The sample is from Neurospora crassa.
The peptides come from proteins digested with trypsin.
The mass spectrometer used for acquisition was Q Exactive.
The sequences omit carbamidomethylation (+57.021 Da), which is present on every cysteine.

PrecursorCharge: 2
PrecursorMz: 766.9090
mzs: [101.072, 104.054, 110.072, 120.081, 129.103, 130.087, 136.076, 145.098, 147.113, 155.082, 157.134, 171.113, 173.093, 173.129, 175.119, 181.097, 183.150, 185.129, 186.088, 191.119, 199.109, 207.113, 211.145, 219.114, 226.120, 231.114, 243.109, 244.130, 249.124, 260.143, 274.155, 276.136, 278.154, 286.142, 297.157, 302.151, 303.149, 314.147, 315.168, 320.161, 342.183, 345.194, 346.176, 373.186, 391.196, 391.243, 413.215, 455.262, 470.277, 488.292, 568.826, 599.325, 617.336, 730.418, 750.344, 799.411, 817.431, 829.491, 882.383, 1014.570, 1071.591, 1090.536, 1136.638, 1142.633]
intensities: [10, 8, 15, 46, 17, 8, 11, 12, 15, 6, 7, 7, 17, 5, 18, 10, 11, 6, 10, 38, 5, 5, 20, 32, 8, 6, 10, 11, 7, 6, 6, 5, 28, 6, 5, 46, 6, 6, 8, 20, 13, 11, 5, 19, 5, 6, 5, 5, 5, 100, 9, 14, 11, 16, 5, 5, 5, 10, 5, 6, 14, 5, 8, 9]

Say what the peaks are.
147.113 = y1 +K; 278.154 = y2 +M; 391.243 = y3 +L; 488.292 = y4 +P; 617.336 = y5 +E; 730.418 = y6 +L; 829.491 = y7 +V; 1014.570 = y9 +GQ; 1071.591 = y10 +G; 1142.633 = y11 +A; 219.114 = b2 +AF; 320.161 = b3 +T; 391.196 = b4 +A; 129.103 = y1-H2O; 130.087 = y1-NH3; 260.143 = y2-H2O; 599.325 = y5-H2O; 470.277 = y8-H2O(2+); 302.151 = b3-H2O; 373.186 = b4-H2O; 191.119 = a2; 145.098 = internal TA-CO; 155.082 = internal TA-H2O; 173.093 = internal TA; 183.150 = internal PL-CO; 186.088 = internal GQ; 211.145 = internal PL; 226.120 = internal TAA-H2O; 231.114 = internal FT-H2O; 243.109 = internal GGQ; 244.130 = internal TAA; 249.124 = internal FT; 314.147 = internal AGGQ; 342.183 = internal PLM; 101.072 = Imm-Q; 104.054 = Imm-M; 120.081 = Imm-F

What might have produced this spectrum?
1. AFTAAGGQVLEPLMK [0.99]